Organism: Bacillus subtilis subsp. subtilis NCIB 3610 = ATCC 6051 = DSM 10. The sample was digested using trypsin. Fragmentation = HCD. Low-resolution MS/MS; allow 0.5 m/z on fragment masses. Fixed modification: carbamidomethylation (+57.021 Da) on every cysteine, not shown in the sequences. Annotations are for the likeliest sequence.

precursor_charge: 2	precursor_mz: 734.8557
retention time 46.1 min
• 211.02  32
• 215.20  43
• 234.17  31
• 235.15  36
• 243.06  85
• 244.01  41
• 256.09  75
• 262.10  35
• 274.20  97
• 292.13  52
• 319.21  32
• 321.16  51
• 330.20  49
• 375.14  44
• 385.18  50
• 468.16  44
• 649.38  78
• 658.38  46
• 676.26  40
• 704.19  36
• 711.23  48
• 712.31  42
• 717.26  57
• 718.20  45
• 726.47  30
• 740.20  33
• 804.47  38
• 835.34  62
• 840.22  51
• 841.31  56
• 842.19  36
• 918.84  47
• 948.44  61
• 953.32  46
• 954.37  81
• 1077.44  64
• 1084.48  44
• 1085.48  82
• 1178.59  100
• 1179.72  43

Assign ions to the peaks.
  234.17 y2
  256.09 b3
  321.16 y3
  385.18 b4
  468.16 y4
  711.23 y6
  840.22 y7
  953.32 y8
  1084.48 y9

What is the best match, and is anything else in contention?
AAIEMLENEFSSK
Confidence in the match: 99%

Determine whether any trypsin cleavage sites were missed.
Missed cleavages: none.

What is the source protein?
N-acetyl-alpha-D-glucosaminyl L-malate synthase (bshA, P42982), residues 348 to 360.

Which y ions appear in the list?
y2, y3, y4, y6, y7, y8 and y9.